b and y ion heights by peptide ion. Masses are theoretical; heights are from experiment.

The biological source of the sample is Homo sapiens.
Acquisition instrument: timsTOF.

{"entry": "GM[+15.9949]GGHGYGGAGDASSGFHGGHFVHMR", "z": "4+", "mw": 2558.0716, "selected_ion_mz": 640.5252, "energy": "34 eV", "m_z": [431.169,442.221,443.218,456.166,470.732,517.193,539.262,542.287,552.712,596.228,612.796,641.307,676.251,684.823,689.355,728.339,733.272,763.857,790.294,821.371,826.414,849.881,861.331,883.436,885.400,918.352,940.457,942.421,1033.379,1052.464,1077.516,1104.416], "intensity": [0.234,0.423,0.720,0.240,0.566,0.766,0.497,0.749,0.646,0.668,0.143,0.840,0.051,1.000,0.263,0.651,0.360,0.548,0.314,0.754,0.257,0.611,0.606,0.366,0.754,0.349,0.377,0.417,0.349,0.509,0.263,0.137], "ion": ["b10^2","y7^2","y3","b5","y8^2","b12^2","y9^2","y4","b13^2","b14^2","y10^2","y11^2","b7","y12^2","y5","y13^2","b8","y14^2","b9","y15^2","y6","y16^2","b10","y7","y17^2","b11","y8","y19^2","b12","y21^2","y9","b13"]}

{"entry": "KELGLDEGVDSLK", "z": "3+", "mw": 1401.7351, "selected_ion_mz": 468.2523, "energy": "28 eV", "m_z": [428.250,462.256,541.334,561.324,618.346,656.361,747.388,842.425,862.415,1056.521], "intensity": [0.420,0.841,0.568,1.000,0.648,0.551,0.142,0.386,0.517,0.381], "ion": ["b4","y4","b5","y5","y6","b6","y7","b8","y8","b10"]}

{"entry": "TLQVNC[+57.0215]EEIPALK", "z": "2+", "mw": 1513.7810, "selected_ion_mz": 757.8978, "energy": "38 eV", "m_z": [343.198,428.287,442.266,670.413,845.382,959.487,1073.530,1087.509,1172.598,1300.657], "intensity": [0.577,1.000,0.779,0.365,0.654,0.539,0.240,0.442,0.394,0.500], "ion": ["b3","y4","b4","y6","b7","y8","y9","b9","y10","y11"]}

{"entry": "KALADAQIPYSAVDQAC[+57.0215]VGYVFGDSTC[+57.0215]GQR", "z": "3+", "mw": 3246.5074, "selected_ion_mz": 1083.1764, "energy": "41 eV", "m_z": [499.287,520.230,621.277,645.283,698.383,786.407,803.343,811.467,880.358,951.475,1027.426,1045.457,1061.517,1111.052,1126.495,1473.176], "intensity": [0.576,0.838,0.606,0.899,0.424,0.394,1.000,0.273,0.202,0.465,0.586,0.586,0.576,0.586,0.394,0.606], "ion": ["b5","y4","y5","y11^2","b7","b15^2","y14^2","b8","y8","b18^2","y9","y19^2","b20^2","b21^2","y10","b28^2"]}

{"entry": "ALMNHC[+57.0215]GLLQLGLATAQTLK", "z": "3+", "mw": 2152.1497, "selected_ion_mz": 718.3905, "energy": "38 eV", "m_z": [361.245,423.258,508.311,560.340,567.271,569.778,654.831,661.388,727.301,732.425,784.323,845.509,897.407,902.531,1010.491,1015.615,1138.550,1143.673,1251.634], "intensity": [0.452,0.654,1.000,0.375,0.577,0.750,0.923,0.433,0.500,0.865,0.510,0.933,0.596,0.336,0.510,0.452,0.615,0.096,0.087], "ion": ["y3","y8^2","y10^2","y5","b5","b10^2","b12^2","y6","b6","y7","b7","y8","b8","y9","b9","y10","b10","y11","b11"]}

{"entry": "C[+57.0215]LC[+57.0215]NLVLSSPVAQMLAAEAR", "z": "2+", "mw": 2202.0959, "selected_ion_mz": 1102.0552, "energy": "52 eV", "m_z": [375.199,434.153,548.196,630.357,661.280,760.348,761.397,873.432,889.456,960.464,960.493,1156.614,1243.646,1443.762], "intensity": [0.716,0.386,0.807,0.216,0.864,0.580,1.000,0.534,0.523,0.432,0.909,0.477,0.830,0.273], "ion": ["y3","b3","b4","y6","b5","b6","y7","b7","y8","b8","y9","y11","y12","y14"]}

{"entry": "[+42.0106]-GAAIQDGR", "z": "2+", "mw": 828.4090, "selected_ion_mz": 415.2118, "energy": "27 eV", "m_z": [232.140,242.114,347.167,475.226,588.310,598.283,730.384], "intensity": [0.252,0.351,0.265,0.315,1.000,0.150,0.089], "ion": ["y2","b3","y3","y4","y5","b6","y7"]}